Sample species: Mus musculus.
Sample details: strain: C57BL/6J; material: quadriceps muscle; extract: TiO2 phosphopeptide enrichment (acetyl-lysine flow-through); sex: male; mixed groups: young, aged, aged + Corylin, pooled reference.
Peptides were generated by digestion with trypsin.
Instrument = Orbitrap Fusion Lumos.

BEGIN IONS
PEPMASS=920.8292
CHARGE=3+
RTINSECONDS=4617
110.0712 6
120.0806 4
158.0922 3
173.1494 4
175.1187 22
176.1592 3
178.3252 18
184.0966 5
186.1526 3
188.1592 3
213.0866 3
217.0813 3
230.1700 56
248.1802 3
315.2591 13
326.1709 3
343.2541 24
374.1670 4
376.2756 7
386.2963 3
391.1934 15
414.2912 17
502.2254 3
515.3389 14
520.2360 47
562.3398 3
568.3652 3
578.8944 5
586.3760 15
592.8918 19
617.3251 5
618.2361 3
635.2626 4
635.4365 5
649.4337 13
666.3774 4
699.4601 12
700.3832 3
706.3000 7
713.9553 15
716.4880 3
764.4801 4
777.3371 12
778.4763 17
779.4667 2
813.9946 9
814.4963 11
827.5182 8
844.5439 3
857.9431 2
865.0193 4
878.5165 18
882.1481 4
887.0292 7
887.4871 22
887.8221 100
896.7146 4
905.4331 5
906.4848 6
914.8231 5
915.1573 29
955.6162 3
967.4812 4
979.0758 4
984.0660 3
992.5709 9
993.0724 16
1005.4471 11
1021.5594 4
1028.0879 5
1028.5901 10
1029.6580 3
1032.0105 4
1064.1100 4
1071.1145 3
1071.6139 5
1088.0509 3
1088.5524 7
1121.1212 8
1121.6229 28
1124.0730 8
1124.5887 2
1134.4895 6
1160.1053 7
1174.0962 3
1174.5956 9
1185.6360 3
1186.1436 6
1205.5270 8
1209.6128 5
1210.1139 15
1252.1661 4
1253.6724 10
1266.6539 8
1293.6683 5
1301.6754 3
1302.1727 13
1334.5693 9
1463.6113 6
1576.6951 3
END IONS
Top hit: [TMT6plex]-LATALQK[TMT6plex]LEEAEK[Succinyl]AADESER
Conf.: probable, 90%
PTMs: a TMT 6/10/11-plex tag on the N-terminus, a TMT 6/10/11-plex tag on K7 and succinylation on K13
Monoisotopic mass: 2759.4595 Da
Matched intensity: 57%
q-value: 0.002
Order not fixed by the main ion series: S18-E19
What each peak is: y1-NH3 (158.09), y1 (175.12), internal ES (217.08), cleaved tag (230.17), a1 (315.26), b1 (343.25), y3-NH3 (374.17), a2 (386.30), y3 (391.19), b2 (414.29), y4-H2O (502.23), b3 (515.34), y4 (520.24), b4-H2O (568.37), b4 (586.38), b7++ (592.89), y5-NH3 (618.24), y5 (635.26), b8++ (649.43), b5 (699.46), y6 (706.30), b9++ (713.96), y7 (777.34), b10++ (778.48), b11++ (813.99), b11++ iso1 (814.50), b6 (827.52), b12++ (878.52), p-H2O+++ (914.82), p-NH3+++ (915.16), y14++ (967.48), b13-NH3++ (984.07), b13++ (992.57), b13++ iso1 (993.07), y8 (1005.45), b14++ (1028.09), b14++ iso1 (1028.59), y16++ (1088.05), b16++ (1121.12), y9 (1134.49), y18++ (1174.10), b17++ (1185.64), b17++ iso1 (1186.14), y10 (1205.53), y19++ (1209.61), y11 (1334.57), y12 (1463.61), y13 (1576.70)